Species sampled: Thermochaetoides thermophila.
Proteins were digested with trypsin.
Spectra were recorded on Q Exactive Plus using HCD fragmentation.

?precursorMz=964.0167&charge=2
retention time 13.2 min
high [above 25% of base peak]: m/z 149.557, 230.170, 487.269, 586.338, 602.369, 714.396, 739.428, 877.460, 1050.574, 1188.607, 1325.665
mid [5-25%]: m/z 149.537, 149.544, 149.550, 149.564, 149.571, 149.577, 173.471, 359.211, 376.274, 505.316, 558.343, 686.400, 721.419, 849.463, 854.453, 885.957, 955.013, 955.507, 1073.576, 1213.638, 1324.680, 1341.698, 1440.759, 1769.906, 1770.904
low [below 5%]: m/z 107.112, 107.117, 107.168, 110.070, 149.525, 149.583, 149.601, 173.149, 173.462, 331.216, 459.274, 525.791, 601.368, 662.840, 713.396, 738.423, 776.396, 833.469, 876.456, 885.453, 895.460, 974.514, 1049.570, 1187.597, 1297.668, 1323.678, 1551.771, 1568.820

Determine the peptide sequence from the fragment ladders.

At charge 2+, a precursor m/z of 964.0167 gives a neutral mass of 1926.019 Da.

The y series goes from the C-terminus, and its starting value is water plus a proton (19.018):
y1 376.274: +357.256 = K(+229.16)
y2 505.316: +129.042 = E
y3 602.369: +97.053 = P
y4 739.428: +137.059 = H
y5 854.453: +115.025 = D
y7 1050.574: +196.121 = a gap that could be P + V
y8 1213.638: +163.064 = Y
y9 1341.698: +128.060 = Q
y10 1440.759: +99.061 = V
y11 1568.820: +128.061 = Q
Beyond the last y ion, up to the whole peptide (MH+): 358.21 = E with the terminal +229.16

Reading the b ions from the N-terminus, with a proton (1.007) as the start:
b1 359.211: +358.204 = E with the terminal +229.16
b2 487.269: +128.058 = Q
b3 586.338: +99.069 = V
b4 714.396: +128.058 = Q
b5 877.460: +163.064 = Y
b6 974.514: +97.054 = P
b7 1073.576: +99.062 = V
b8 1188.607: +115.031 = D
b9 1325.665: +137.058 = H
b11 1551.771: +226.106 = a gap that could be E + P
Last b ion to whole peptide (MH+, less water): 357.24 = K(+229.16)

Match = [TMT6plex]-EQVQYPVDHPEK[TMT6plex], mass (calc.) = 1926.025 Da.

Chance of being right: 99%
Fragment assignments: 110.07 is imm(H) | 230.17 is whole tag | 331.22 is a1 | 359.21 is b1 | 376.27 is y1 | 459.27 is a2 | 487.27 is b2 | 505.32 is y2 | 525.79 is y7(2+) | 558.34 is a3 | 586.34 is b3 | 602.37 is y3 | 662.84 is y9-NH3(2+) | 686.40 is a4 | 714.40 is b4 | 721.42 is y4-H2O | 739.43 is y4 | 849.46 is a5 | 854.45 is y5 | 877.46 is b5 | 955.01 is parent-H2O(2+) | 955.51 is parent-NH3(2+) | 974.51 is b6 | 1050.57 is y7 | 1073.58 is b7 | 1188.61 is b8 | 1213.64 is y8 | 1297.67 is a9 | 1323.68 is y9-H2O | 1324.68 is y9-NH3 | 1325.67 is b9 | 1341.70 is y9 | 1440.76 is y10 | 1551.77 is b11 | 1568.82 is y11